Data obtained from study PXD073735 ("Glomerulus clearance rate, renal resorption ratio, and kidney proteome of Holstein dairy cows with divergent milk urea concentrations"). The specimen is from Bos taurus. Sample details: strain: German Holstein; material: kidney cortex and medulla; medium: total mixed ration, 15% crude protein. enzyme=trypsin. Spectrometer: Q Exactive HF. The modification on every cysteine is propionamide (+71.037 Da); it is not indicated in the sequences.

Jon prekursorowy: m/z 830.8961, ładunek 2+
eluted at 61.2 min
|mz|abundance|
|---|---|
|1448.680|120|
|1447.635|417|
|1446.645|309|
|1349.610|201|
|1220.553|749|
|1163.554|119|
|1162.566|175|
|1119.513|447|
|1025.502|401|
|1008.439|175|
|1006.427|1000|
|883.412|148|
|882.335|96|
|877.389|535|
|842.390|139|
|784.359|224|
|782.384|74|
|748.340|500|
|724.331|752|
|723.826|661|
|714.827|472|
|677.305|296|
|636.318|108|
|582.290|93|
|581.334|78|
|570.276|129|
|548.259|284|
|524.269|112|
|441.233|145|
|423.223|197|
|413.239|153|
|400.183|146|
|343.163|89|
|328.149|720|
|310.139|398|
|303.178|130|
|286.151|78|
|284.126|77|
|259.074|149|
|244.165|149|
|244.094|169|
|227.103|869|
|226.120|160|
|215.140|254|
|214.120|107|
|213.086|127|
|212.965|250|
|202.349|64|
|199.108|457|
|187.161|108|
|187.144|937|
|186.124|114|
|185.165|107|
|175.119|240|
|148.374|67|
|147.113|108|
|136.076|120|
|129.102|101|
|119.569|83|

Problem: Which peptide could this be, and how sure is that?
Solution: TLPETIEEAENMQR - 0.99

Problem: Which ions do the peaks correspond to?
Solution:
- 175.119: y1
- 303.178: y2
- 548.259: y4
- 677.305: y5
- 748.340: y6
- 877.389: y7
- 1006.427: y8
- 1119.513: y9
- 1220.553: y10
- 1349.610: y11
- 1446.645: y12
- 723.826: y12++
- 215.140: b2
- 441.233: b4
- 286.151: y2-NH3
- 714.827: y12-H2O++
- 423.223: b4-H2O
- 524.269: b5-H2O
- 187.144: a2
- 413.239: a4
- 199.108: internal-PE-CO
- 227.103: internal-PE
- 244.094: internal-EN
- 310.139: internal-PET-H2O
- 328.149: internal-PET
- 570.276: internal-PETIE
- 724.331: y12++ iso1

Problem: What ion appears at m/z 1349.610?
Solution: The annotation at m/z 1349.610 is y11, which stands for the last 11 residues (ETIEEAENMQR), charge 1+.

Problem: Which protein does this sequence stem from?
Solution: Solute carrier family 22 member 2 (SLC22A2, E1BHW6), residues 515 to 528.